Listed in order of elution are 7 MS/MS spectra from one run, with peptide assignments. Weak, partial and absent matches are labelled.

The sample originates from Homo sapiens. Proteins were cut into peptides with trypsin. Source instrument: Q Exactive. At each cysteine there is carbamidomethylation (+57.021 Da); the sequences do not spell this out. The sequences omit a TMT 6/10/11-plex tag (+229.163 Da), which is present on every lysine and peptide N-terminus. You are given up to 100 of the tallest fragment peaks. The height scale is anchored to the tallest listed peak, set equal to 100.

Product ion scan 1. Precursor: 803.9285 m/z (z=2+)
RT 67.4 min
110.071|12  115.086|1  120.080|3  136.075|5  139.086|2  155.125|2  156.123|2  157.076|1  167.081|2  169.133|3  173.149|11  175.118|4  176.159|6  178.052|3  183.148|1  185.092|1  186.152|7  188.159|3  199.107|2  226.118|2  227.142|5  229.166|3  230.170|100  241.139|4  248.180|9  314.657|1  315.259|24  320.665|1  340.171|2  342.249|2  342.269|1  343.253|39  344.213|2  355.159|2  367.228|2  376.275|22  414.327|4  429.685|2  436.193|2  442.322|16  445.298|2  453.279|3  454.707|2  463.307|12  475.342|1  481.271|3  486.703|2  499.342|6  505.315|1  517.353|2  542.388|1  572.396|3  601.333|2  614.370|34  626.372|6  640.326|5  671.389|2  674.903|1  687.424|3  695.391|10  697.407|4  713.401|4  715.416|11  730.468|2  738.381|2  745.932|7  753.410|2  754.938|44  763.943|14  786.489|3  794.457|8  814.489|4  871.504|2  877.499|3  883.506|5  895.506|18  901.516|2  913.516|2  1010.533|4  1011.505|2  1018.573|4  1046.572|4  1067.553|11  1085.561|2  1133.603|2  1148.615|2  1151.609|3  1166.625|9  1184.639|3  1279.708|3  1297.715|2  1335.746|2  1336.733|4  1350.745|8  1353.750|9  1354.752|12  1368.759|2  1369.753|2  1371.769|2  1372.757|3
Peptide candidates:
#1 LVGDTVS[Phospho]YSK, confident
Monoisotopic mass: 1605.8421 Da; Intensity explained: 63%; Cleavages seen: 9 of 9; Species: Homo sapiens
Fragment annotation: Imm-Y 136.075, whole tag 230.170, a1+ 315.259, b1+ 343.253, y1+ 376.275, a2+ 414.327, b2+ 442.322, y2-H2O+ 445.298, y2+ 463.307, b3+ 499.342, b4+ 614.370, y3+ 626.372, a5+ 687.424, y4-H3PO4+ 695.391, b5-H2O+ 697.407, b5+ 715.416, prec-H3PO4++ 754.938, a6+ 786.489, y5-H3PO4+ 794.457, b6+ 814.489, b7-H3PO4+ 883.506, y6-H3PO4+ 895.506, y7-H3PO4+ 1010.533, b8-H3PO4+ 1046.572, y8-H3PO4+ 1067.553, b9-H3PO4+ 1133.603, y9-H3PO4+ 1166.625

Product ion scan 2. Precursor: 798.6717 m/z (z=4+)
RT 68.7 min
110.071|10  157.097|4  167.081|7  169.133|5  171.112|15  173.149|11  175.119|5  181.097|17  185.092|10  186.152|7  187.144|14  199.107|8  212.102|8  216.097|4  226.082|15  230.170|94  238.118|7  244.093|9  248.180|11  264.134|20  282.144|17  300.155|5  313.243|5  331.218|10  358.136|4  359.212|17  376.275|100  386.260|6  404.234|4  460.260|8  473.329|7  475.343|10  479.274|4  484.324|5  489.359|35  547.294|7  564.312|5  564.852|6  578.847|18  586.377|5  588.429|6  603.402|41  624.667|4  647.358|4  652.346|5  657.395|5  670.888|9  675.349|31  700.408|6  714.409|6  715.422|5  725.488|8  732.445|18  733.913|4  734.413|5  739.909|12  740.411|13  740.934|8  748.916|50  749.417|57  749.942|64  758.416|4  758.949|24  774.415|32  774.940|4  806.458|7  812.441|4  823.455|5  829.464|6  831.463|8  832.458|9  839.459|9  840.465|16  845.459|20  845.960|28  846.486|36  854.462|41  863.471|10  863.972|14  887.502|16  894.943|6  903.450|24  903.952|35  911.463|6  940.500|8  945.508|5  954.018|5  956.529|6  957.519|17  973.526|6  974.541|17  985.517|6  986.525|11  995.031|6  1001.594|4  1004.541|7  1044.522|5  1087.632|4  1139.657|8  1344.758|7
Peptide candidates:
#1 ETSQVILRPSSS[Phospho]PNPTTIQNENLK, probable
#2 ETSQVILRPSS[Phospho]SPNPTTIQNENLK, unlikely
The fragments leave the site open.
Monoisotopic mass: 3190.6641 Da; Intensity explained: 63%; Cleavages seen: 17 of 23; Species: Homo sapiens
Fragment annotation under the best match: int. PS-CO 157.097, int. PS-H2O 167.081, int. PT-CO 171.112, int. PT-H2O 181.097, int. PS 185.092, int. PT 199.107, int. PN 212.102, int. SQ 216.097, int. NE-H2O 226.082, whole tag 230.170, int. NE 244.093, int. PTT-H2O 282.144, int. PTT 300.155, a1+ 331.218, int. NEN 358.136, b1+ 359.212, y1+ 376.275, b2+ 460.260, y2+ 489.359, b3+ 547.294, b8++ 578.847, y3-NH3+ 586.377, y3+ 603.402, a4+ 647.358, b10++ 670.888, b4+ 675.349, b11++ 714.409, y4-NH3+ 715.422, y4+ 732.445, b12-H3PO4++ 748.916, b12-H3PO4++ isotope 749.417, b5+ 774.415, y5-NH3+ 829.464, y5+ 846.486, b14-H3PO4++ 854.462, b6+ 887.502, b14-NH3++ 894.943, b14++ 903.450, b14++ isotope 903.952, y6-H2O+ 956.529, y6-NH3+ 957.519, y6+ 974.541, b17-NH3++ 1044.522, y7+ 1087.632, b8-NH3+ 1139.657

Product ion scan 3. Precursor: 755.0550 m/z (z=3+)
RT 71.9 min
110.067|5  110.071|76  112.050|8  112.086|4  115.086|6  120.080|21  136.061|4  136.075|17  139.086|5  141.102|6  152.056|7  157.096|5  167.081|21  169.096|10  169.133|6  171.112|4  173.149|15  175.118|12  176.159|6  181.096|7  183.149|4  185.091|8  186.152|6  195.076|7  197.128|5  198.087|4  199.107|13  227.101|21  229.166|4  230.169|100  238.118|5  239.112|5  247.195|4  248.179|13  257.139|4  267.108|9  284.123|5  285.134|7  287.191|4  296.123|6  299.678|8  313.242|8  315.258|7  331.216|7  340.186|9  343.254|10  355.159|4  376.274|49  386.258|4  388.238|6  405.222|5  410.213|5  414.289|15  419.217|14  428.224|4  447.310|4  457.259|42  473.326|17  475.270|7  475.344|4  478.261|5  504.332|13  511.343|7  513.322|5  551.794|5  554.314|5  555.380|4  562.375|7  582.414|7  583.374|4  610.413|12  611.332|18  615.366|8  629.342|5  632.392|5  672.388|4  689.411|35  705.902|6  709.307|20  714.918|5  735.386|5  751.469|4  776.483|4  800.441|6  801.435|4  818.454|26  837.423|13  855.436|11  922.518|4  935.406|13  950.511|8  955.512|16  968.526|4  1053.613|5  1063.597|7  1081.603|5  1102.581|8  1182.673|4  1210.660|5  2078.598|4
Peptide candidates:
#1 TGS[Phospho]PGPELLFHEGQQK, confident
Monoisotopic mass: 2262.1451 Da; Intensity explained: 57%; Cleavages seen: 11 of 15; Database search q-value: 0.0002; Species: Homo sapiens
Fragment annotation: Imm-H 110.071, Imm-F 120.080, int. PE-CO 199.107, int. PE 227.101, whole tag 230.169, int. HE-CO 239.112, int. FH-CO 257.139, int. HE 267.108, int. GPE 284.123, int. FH 285.134, b1+ 331.216, int. PEL 340.186, y1+ 376.274, b2+ 388.238, b3-H3PO4+ 457.259, y6++ 478.261, y2+ 504.332, y7++ 551.794, b4-H3PO4+ 554.314, b5-H3PO4+ 611.332, y3-NH3+ 615.366, y3+ 632.392, y4-NH3+ 672.388, y4+ 689.411, b5+ 709.307, y5-H2O+ 800.441, y5-NH3+ 801.435, y5+ 818.454, b7-H3PO4+ 837.423, b7+ 935.406, b8-H3PO4+ 950.511, y6+ 955.512, b9-H3PO4+ 1063.597, y7+ 1102.581, b10-H3PO4+ 1210.660

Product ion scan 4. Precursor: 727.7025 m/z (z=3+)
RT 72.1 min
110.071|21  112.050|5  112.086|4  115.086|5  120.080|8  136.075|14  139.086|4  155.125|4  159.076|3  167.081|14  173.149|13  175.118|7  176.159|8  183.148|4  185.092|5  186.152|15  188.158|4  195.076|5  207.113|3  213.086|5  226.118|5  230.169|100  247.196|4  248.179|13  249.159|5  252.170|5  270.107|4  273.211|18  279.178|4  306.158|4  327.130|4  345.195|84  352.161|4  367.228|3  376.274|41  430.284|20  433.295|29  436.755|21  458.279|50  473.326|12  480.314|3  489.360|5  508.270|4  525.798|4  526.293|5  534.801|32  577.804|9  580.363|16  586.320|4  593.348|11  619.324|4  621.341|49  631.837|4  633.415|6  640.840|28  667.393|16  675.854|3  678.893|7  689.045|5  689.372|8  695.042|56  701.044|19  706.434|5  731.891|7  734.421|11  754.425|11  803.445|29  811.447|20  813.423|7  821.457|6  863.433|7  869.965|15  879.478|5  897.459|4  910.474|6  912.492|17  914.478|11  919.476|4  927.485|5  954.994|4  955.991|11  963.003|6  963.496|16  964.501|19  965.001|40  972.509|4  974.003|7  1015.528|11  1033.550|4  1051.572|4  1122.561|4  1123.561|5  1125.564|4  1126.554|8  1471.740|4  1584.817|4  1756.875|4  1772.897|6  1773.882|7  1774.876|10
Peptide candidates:
#1 DIYLS[Phospho]PDRTGSSFGK, confident
Monoisotopic mass: 2180.0920 Da; Intensity explained: 59%; Cleavages seen: 13 of 14; Species: Homo sapiens
Fragment annotation: Imm-R-NH3 112.086, Imm-F 120.080, Imm-Y 136.075, int. TG 159.076, int. PD-CO 185.092, int. PD 213.086, whole tag 230.169, b1+ 345.195, y1+ 376.274, a2+ 430.284, y2+ 433.295, b2+ 458.279, y8-H2O++ 525.798, y8-NH3++ 526.293, y8++ 534.801, y3+ 580.363, b8-H3PO4++ 586.320, a3+ 593.348, b3+ 621.341, y10-H2O++ 631.837, y10++ 640.840, y4+ 667.393, prec-H3PO4+++ 695.042, a4+ 706.434, y12-H3PO4++ 731.891, b4+ 734.421, y5+ 754.425, b5-H3PO4+ 803.445, y6+ 811.447, y13-H3PO4++ 813.423, y14-H3PO4++ 869.965, y7+ 912.492, b7-H3PO4+ 1015.528, y8-NH3+ 1051.572

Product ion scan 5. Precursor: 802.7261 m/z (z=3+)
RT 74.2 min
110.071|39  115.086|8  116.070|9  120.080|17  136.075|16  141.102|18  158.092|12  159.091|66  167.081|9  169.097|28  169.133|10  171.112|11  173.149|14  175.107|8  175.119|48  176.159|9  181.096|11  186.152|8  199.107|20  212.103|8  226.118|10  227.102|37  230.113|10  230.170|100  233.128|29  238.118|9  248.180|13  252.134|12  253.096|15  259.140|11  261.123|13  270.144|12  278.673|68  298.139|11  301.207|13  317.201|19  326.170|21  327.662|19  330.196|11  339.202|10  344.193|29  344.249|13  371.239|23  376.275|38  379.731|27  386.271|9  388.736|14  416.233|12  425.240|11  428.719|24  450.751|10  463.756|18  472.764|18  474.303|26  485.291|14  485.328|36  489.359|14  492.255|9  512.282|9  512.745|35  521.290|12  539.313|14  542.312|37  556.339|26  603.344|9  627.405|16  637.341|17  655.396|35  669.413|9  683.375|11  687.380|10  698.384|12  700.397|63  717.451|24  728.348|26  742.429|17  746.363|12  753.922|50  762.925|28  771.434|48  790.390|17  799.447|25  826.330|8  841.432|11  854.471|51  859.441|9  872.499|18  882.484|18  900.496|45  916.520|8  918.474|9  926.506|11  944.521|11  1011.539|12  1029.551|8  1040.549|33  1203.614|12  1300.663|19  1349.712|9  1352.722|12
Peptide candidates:
#1 RST[Phospho]MVGTPYWM[Oxidation]APEVVTR, likely
#2 RS[Phospho]TMVGTPYWM[Oxidation]APEVVTR, unlikely
The fragments leave the site open.
Fragment annotation under the best match: Imm-Y 136.075, y1-NH3+ 158.092, Imm-W 159.091, y1+ 175.119, whole tag 230.170, y2-NH3+ 259.140, b3-H3PO4++ 278.673, int. APE 298.139, int. PEV 326.170, b3++ 327.662, b4-H3PO4++ 344.193, b1+ 386.271, int. PEVV 425.240, b7-H3PO4++ 472.764, y4+ 474.303, b7-H2O++ 512.745, b8-H3PO4++ 521.290, b3-H3PO4+ 556.339, y5+ 603.344, y6-NH3+ 683.375, b4-H3PO4+ 687.380, y6+ 700.397, y7+ 771.434, y8-CH4SO+ 854.471, y8+ 918.474, b7-H3PO4+ 944.521, y9-CH4SO+ 1040.549, y10-CH4SO+ 1203.614, y11-CH4SO+ 1300.663

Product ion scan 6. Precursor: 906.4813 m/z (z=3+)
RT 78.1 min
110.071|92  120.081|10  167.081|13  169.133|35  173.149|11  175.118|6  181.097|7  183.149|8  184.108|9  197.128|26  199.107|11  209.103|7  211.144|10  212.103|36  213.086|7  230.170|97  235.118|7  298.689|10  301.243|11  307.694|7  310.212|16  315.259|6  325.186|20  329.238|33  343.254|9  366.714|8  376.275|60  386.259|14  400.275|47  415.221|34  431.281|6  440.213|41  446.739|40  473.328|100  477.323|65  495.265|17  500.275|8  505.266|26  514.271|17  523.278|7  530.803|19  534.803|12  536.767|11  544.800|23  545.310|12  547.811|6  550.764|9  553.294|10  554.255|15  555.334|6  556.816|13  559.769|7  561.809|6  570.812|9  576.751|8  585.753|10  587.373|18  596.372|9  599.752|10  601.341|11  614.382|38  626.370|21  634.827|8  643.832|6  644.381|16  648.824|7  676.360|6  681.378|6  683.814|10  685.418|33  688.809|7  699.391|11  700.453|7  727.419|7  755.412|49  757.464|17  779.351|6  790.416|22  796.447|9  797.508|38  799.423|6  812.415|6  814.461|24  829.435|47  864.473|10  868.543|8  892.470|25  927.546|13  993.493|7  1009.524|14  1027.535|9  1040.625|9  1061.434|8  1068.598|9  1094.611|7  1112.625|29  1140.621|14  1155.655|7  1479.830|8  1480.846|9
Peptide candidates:
#1 SRESAS[Phospho]PTIPNLDLLEAHTK, probable
#2 SRES[Phospho]ASPTIPNLDLLEAHTK, unlikely
#3 S[Phospho]RESASPTIPNLDLLEAHTK, unlikely
The fragments leave the site open.
Monoisotopic mass: 2716.4203 Da; Intensity explained: 41%; Cleavages seen: 9 of 19; Species: Homo sapiens
Fragment annotation under the best match: Imm-H 110.071, whole tag 230.170, y3-H2O++ 298.689, y3++ 307.694, int. IPN 325.186, y1+ 376.275, b6-H3PO4++ 415.221, int. PNLD 440.213, y2+ 477.323, b8-H3PO4++ 514.271, int. PNLDL 553.294, b8-H2O++ 554.255, b9-H3PO4++ 570.812, y3-H2O+ 596.372, y3+ 614.382, b11-H3PO4++ 676.360, y4+ 685.418, b13-H3PO4++ 790.416, y5-H2O+ 796.447, y5+ 814.461, b6-H3PO4+ 829.435, y6+ 927.546, b8-H3PO4+ 1027.535, y7+ 1040.625, b9-H3PO4+ 1140.621, y8+ 1155.655, y11+ 1479.830, y11+ isotope 1480.846

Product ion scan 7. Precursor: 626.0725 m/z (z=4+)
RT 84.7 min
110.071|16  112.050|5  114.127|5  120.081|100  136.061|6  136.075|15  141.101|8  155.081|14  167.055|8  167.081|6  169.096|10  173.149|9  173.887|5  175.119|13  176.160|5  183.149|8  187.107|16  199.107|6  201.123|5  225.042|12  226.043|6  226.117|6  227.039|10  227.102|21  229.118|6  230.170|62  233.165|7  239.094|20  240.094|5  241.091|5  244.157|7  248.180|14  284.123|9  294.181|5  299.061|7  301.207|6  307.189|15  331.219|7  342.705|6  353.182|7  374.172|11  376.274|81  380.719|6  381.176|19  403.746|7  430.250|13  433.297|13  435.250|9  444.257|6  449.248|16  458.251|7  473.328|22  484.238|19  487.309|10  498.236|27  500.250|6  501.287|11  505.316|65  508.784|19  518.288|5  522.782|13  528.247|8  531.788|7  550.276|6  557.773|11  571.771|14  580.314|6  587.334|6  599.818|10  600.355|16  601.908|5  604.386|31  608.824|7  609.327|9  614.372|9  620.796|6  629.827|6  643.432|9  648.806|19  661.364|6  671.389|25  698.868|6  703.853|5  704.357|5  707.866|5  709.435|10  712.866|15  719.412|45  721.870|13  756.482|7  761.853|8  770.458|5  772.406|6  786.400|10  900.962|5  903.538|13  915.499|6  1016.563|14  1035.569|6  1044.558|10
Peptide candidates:
#1 TRS[Phospho]FGHFPGPEFLDVEK, possible
#2 T[Phospho]RSFGHFPGPEFLDVEK, unlikely
The fragments leave the site open.
Species: Homo sapiens
Fragment annotation under the best match: Imm-H 110.071, Imm-F 120.081, whole tag 230.170, y2-H2O++ 244.157, int. GPE 284.123, y3-NH3++ 294.181, b1+ 331.219, int. PEF 374.172, y1+ 376.274, b5-H3PO4++ 380.719, int. PGPE 381.176, b6-H3PO4++ 449.248, y2-H2O+ 487.309, b6++ 498.236, y2+ 505.316, b7-H3PO4++ 522.782, int. PGPEF 528.247, b7++ 571.771, b9-H3PO4++ 599.818, y3+ 604.386, b9++ 648.806, b11-H3PO4++ 712.866, y4+ 719.412, b11++ 761.853, b12-H3PO4++ 786.400, b7-H3PO4+ 1044.558